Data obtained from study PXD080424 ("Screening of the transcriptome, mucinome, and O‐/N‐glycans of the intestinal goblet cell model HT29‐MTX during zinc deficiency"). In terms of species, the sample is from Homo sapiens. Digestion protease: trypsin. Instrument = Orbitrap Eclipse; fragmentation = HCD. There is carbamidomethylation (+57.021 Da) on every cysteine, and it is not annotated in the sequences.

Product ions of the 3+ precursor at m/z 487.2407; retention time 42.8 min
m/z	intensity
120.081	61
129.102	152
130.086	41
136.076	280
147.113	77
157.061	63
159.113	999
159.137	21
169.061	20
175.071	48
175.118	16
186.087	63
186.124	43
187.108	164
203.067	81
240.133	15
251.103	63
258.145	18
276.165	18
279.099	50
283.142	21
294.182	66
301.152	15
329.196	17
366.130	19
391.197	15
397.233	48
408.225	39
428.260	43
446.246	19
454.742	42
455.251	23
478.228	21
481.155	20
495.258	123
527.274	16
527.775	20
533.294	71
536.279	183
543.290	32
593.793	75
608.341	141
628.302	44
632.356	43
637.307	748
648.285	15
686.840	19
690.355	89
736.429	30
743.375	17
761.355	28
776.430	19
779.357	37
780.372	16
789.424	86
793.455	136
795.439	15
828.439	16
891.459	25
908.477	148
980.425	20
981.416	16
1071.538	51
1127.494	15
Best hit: SVSDYDGKLSNFK
Confidence: 0.99
Mass error: +0.8 ppm
Matched intensity: 83%
Cleavages seen: 12 of 12
Taxon: Homo sapiens
Stretches of unproven order: none
Assignments:
immonium F 120.081
y1-H2O 129.102
y1-NH3 130.086
immonium Y 136.076
y1 147.113
a2 159.113
int SD-CO 175.071
int GK 186.124
b2 187.108
int SD 203.067
int DY-CO 251.103
int DY 279.099
y2 294.182
int DGK 301.152
int SDY 366.130
y3-NH3 391.197
y7(2+) 397.233
y3 408.225
y8(2+) 454.742
y4-NH3 478.228
int SDYD 481.155
y4 495.258
y9-H2O(2+) 527.274
y9-H2O(2+) M+1 527.775
y9(2+) 536.279
y10(2+) 593.793
y5 608.341
y11-H2O(2+) 628.302
y11(2+) 637.307
y12(2+) 686.840
y6 736.429
y7-NH3 776.430
y7 793.455
y8-NH3 891.459
y8 908.477
y9 1071.538